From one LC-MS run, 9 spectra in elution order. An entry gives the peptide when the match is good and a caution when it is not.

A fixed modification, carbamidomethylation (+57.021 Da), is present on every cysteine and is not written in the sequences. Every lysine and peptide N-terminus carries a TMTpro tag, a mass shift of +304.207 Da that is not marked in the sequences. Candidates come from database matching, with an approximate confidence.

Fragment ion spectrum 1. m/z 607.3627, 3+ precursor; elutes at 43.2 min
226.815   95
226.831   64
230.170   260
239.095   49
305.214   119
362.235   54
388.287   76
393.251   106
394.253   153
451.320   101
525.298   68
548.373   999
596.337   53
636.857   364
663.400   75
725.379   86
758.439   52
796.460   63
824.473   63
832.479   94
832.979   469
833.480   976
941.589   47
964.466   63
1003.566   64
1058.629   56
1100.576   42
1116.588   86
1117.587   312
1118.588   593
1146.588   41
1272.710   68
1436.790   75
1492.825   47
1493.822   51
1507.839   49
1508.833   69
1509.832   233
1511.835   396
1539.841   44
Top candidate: GYAQ(+0.98)KDPK (confident)
Calculated mass: 1819.0661 Da; Order not shown by the fragments: none
Marked peaks: 548.373 [y2]; 636.857 [b6²⁺]; 305.214 [whole tag]; 451.320 [y1]; 725.379 [b4]; 663.400 [y3]; 1272.710 [b6]; 525.298 [b2]; 362.235 [b1]; 596.337 [b3]

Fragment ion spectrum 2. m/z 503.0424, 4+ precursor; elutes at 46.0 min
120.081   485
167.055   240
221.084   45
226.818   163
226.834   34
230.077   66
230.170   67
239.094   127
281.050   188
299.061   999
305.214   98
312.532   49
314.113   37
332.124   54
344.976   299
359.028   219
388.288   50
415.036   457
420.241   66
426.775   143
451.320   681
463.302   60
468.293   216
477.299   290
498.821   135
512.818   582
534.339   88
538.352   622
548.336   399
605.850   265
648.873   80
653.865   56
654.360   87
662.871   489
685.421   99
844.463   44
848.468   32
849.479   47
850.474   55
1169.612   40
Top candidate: DKTAAN(+0.98)NFSK (fairly confident); DKTAANN(+0.98)FSK (doubtful)
Calculated mass: 2008.1411 Da; From protein: Elongation factor G 2 (fusA2, Q6MP77); Residues: 416-425; Order not shown by the fragments: none
Marked peaks (top candidate): 451.320 [y1]; 538.352 [y2]; 512.818 [b4²⁺]; 662.871 [b7²⁺]; 120.081 [Imm-F]; 548.336 [b5²⁺]; 477.299 [b3²⁺]; 605.850 [b6²⁺]; 468.293 [b3-H2O²⁺]; 426.775 [b2²⁺]; 685.421 [y3]; 305.214 [whole tag]; 654.360 [b7-NH3²⁺]; 420.241 [b1]; 230.077 [int(N(+0.98)N)]; 653.865 [b7-H2O²⁺]

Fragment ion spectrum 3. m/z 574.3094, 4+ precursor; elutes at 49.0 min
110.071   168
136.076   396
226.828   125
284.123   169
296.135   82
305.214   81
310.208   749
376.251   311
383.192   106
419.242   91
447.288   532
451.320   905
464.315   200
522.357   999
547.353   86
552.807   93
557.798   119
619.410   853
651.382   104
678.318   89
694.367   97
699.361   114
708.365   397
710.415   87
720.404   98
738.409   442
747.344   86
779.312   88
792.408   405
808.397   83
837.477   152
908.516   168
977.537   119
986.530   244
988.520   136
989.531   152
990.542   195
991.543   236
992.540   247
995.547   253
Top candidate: AAQYVASHPGEVCPAK as its M+1 isotope (fairly confident)
Calculated mass: 2292.2182 Da; Order not shown by the fragments: Q3-Y4, H8-E11, V12-C13
Marked peaks: 522.357 [y2]; 451.320 [y1]; 619.410 [y3]; 310.208 [y3²⁺]; 447.288 [b2]; 738.409 [b4]; 708.365 [b11²⁺]; 136.076 [Imm-Y]; 376.251 [b1]; 995.547 [b7]; 992.540 [y6-H2O 13C3]; 991.543 [y6-H2O 13C2]; 990.542 [y6-H2O 13C]; 284.123 [int(PGE)]; 110.071 [Imm-H]; 908.516 [b6]; 837.477 [b5]; 989.531 [y6-H2O]; 557.798 [b8-H2O²⁺]; 977.537 [b7-H2O]; 699.361 [b11-H2O²⁺]; 383.192 [int(PGEV)]; 720.404 [b4-H2O]; 710.415 [a4]; 547.353 [a3]; 296.135 [int(ASH)]; 305.214 [whole tag]

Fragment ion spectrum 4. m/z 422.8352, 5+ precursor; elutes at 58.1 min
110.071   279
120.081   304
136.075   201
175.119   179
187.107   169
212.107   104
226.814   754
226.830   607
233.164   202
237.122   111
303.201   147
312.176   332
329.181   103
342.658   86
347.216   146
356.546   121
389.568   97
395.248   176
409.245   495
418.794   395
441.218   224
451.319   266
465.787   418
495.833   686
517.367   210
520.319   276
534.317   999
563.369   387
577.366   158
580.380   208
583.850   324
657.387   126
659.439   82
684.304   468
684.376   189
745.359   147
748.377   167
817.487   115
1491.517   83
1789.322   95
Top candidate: IRNEIHVFIN(+0.98)GAEHR (fairly confident)
Calculated mass: 2109.1404 Da; From protein: Xanthine dehydrogenase (xdhA, Q6MJY3); Residues: 6-20; Order not shown by the fragments: I1-E4, N10-A12
Marked peaks: 534.317 [b6²⁺]; 409.245 [b4²⁺]; 684.304 [y6]; 465.787 [b5²⁺]; 312.176 [y2]; 583.850 [b7²⁺]; 120.081 [Imm-F]; 110.071 [Imm-H]; 441.218 [y3]; 175.119 [y1]; 657.387 [b8²⁺]; 356.546 [b6³⁺]; 817.487 [b4]; 212.107 [y3-H2O²⁺]; 389.568 [b7³⁺]; 342.658 [y6²⁺]

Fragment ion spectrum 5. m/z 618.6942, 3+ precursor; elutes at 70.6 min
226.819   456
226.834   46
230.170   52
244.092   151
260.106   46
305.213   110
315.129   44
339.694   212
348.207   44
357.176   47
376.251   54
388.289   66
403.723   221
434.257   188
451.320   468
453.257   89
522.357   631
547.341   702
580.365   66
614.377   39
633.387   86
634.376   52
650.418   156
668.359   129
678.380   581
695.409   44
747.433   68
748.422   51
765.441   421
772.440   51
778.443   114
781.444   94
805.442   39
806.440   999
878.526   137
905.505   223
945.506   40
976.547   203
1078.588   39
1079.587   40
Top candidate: EIMQVALN(+0.98)QAK (fairly confident)
Calculated mass: 1853.0578 Da; Order not shown by the fragments: none
Marked peaks: 806.440 [b4]; 547.341 [b2]; 522.357 [y2]; 678.380 [b3]; 451.320 [y1]; 765.441 [y4]; 905.505 [b5]; 976.547 [b6]; 434.257 [b1]; 650.418 [y3]; 244.092 [int(N(+0.98)Q)]; 878.526 [y5]; 778.443 [a4]; 305.213 [whole tag]; 633.387 [y3-NH3]; 747.433 [y4-H2O]; 748.422 [y4-NH3]; 357.176 [int(LN(+0.98)Q)]; 260.106 [int(MQ)]; 315.129 [int(N(+0.98)QA)]

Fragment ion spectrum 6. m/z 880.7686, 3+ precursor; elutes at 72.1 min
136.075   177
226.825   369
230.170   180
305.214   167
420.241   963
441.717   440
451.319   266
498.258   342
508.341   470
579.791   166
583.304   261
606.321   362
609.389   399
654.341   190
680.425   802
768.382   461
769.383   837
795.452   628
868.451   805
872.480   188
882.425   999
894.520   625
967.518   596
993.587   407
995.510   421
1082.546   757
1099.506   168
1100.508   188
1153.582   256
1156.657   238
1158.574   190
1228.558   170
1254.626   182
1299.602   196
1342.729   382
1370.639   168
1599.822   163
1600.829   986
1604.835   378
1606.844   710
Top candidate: YDANNIYLAAQYT(-18.01)QTYNATR (doubtful); YDANNIYLAAQYTQTYNAT(-18.01)R (doubtful); YDANNIYLAAQYTQT(-18.01)YNATR (doubtful)
Marked peaks (top candidate): 882.425 [b5]; 967.518 [a6]; 768.382 [b4]; 995.510 [b6]; 583.304 [b2]; 1158.574 [b7]; 654.341 [b3]; 1100.508 [y9 13C]; 1254.626 [b8-NH3]; 136.075 [Imm-Y]; 1099.506 [y9]; 305.214 [whole tag]

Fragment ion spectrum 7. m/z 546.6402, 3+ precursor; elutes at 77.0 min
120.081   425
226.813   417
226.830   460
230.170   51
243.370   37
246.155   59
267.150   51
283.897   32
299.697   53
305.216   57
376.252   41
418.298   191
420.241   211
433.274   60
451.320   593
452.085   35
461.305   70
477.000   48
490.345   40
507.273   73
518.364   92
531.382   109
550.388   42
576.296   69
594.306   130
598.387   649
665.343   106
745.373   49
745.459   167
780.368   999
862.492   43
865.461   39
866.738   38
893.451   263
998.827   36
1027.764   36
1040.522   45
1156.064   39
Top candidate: N(+0.98)SSADLFFK (confident)
Calculated mass: 1636.8958 Da; From protein: Uncharacterized protein (Bd3702, Q6MH56); Residues: 305-313; Order not shown by the fragments: none
Marked peaks: 780.368 [b5]; 598.387 [y2]; 451.320 [y1]; 120.081 [Imm-F]; 893.451 [b6]; 420.241 [b1]; 745.459 [y3]; 594.306 [b3]; 665.343 [b4]; 507.273 [b2]; 576.296 [b3-H2O]; 305.216 [whole tag]; 299.697 [y2²⁺]; 1040.522 [b7]; 865.461 [a6]

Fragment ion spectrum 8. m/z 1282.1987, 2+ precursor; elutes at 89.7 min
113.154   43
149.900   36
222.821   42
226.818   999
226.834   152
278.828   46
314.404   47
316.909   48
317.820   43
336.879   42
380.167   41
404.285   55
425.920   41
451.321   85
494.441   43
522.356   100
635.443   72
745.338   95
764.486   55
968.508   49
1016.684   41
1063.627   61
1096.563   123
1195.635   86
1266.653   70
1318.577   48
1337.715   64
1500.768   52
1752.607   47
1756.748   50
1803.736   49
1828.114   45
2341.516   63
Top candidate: VQN(+0.98)ASYQVAAYLADEIAK (leaning); VQ(+0.98)NASYQVAAYLADEIAK (doubtful)
Marked peaks (top candidate): 1096.563 [b7]; 522.356 [y2]; 1195.635 [b8]; 451.321 [y1]; 635.443 [y3]; 1266.653 [b9]; 1337.715 [b10]; 1063.627 [y7]; 764.486 [y4]; 404.285 [b1]; 1500.768 [b11]; 968.508 [b6]

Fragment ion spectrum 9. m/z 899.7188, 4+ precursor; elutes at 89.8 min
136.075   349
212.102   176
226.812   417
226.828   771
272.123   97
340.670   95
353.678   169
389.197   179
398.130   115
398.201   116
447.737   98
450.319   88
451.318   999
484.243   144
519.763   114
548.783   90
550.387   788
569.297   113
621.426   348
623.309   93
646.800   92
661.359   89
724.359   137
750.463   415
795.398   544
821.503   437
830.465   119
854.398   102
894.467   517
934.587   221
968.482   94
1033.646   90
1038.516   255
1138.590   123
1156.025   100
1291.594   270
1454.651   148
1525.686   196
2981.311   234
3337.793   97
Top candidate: GM(+15.99)NTAVGD(-18.01)EGGYAPNLGSNAEALAVIAEAVK (doubtful); GM(+15.99)NTAVGDE(-18.01)GGYAPNLGSNAEALAVIAEAVK (doubtful)
Marked peaks (top candidate): 451.318 [y1]; 550.387 [y2]; 795.398 [b5]; 894.467 [b6]; 821.503 [y5]; 750.463 [y4]; 136.075 [Imm-Y]; 621.426 [y3]; 1291.594 [b11]; 934.587 [y6]; 1525.686 [b13]; 212.102 [int(PN)]; 1454.651 [b12]; 724.359 [b4]; 830.465 [b6-CH4SO]; 272.123 [int(AEA)]; 623.309 [b3]; 1033.646 [y7]

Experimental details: Cleaved with trypsin. Acquired on Orbitrap Fusion Lumos.